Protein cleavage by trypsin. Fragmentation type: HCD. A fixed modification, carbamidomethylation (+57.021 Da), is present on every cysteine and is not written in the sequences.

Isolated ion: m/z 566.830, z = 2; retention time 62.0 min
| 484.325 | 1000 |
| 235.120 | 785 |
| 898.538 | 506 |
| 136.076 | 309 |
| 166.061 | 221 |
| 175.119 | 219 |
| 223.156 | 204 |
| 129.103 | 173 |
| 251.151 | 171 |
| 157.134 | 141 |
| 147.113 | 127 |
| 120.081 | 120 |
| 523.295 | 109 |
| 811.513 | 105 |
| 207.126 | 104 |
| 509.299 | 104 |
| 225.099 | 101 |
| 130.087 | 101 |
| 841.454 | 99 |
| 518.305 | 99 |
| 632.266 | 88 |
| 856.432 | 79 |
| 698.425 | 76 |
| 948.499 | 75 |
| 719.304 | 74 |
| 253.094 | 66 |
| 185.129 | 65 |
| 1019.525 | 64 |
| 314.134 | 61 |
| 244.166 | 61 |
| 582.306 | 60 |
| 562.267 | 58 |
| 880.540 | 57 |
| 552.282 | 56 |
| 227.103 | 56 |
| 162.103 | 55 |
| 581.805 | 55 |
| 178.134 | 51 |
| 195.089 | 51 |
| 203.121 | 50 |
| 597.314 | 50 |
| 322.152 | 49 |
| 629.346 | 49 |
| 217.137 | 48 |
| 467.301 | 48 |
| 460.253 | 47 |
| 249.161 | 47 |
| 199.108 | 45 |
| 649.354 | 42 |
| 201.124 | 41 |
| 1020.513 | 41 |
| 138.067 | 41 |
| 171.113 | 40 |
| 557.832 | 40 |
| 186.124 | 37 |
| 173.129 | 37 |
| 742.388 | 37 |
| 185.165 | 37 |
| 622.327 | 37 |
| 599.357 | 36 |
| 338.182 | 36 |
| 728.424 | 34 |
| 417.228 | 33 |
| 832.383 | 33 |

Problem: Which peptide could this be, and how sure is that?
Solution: PHSIVDPLVR - 0.90

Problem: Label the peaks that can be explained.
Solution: 173.129 [SI-CO internal], 175.119 [y1], 201.124 [SI internal], 207.126 [a2], 225.099 [HS internal], 235.120 [b2], 322.152 [b3], 338.182 [HSI internal], 417.228 [b4-H2O], 467.301 [y4-NH3], 484.325 [y4], 509.299 [y9-H2O²⁺], 518.305 [y9²⁺], 557.832 [precursor-H2O²⁺], 599.357 [y5], 698.425 [y6], 811.513 [y7], 841.454 [b8-H2O], 880.540 [y8-H2O], 898.538 [y8]

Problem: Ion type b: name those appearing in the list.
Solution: b2 and b3.

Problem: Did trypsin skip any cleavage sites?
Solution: No, none.

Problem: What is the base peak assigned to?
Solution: m/z 484.325 corresponds to y4, i.e. the last 4 residues (PLVR), charge 1+.